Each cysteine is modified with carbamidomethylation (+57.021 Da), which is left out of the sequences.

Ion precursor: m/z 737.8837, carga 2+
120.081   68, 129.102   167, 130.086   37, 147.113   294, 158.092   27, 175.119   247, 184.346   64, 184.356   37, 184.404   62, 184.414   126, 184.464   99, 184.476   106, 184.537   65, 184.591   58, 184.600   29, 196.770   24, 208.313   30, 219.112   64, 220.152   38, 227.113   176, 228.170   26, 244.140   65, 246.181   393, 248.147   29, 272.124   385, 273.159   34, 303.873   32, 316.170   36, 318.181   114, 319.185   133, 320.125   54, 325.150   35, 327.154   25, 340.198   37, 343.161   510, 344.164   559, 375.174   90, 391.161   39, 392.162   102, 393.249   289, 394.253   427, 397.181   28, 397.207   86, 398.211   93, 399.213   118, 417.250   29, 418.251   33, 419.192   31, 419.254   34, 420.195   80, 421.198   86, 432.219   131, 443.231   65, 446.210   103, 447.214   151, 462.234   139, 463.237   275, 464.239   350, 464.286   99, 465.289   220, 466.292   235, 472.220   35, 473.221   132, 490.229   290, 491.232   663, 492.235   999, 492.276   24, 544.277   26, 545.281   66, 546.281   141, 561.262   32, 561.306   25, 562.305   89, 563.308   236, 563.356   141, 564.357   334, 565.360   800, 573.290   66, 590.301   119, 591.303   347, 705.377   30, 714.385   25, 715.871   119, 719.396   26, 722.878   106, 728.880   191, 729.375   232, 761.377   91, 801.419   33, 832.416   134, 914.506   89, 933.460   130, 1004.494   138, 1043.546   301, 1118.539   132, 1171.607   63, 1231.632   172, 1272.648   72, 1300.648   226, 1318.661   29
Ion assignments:
- y1-NH3, 158.092
- y1, 175.119
- b2-NH3, 227.113
- b2, 244.140
- b3-NH3, 340.198
- y3, 432.219
- y4, 561.262
- b7, 714.385
- parent-H2O(2+), 728.880
- parent-NH3(2+), 729.375
- y6, 761.377
- b8, 801.419
- y7, 832.416
- b9, 914.506
- y8, 933.460
- y9, 1004.494
- b10, 1043.546
- y10, 1118.539
- b11, 1171.607
- y11, 1231.632
- a12, 1272.648
- b12, 1300.648
Best candidate: SRLNATASLEQER
Probability correct: 0.99
PTMs: none
Calculated monoisotopic mass: 1473.7536 Da
Precursor error: -0.5 ppm
Explained intensity: 19%
Bonds covered: 11 of 12
Protein: Wolframin (WFS1, O76024)
Organism: Homo sapiens
Neutral mass: 1473.753 Da
Residues the ladder does not order: S1-R2

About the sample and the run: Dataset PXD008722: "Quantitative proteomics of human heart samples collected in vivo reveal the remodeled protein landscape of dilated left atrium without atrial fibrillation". Organism: Homo sapiens. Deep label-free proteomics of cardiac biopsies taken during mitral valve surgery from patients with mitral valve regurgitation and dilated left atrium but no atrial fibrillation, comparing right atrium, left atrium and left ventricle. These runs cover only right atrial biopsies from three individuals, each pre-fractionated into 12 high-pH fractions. Tissue homogenized, TCA precipitated, reduced/alkylated, Lys-C/trypsin in-solution digest, C18 SepPak desalting, high-pH reversed-phase prefractionation into 12 fractions; nano-LC C18 1 h gradient, Q Exactive HF, positive ESI, data-dependent Top12 HCD. Enzyme used for proteolysis: trypsin. Fragment ions were generated by HCD.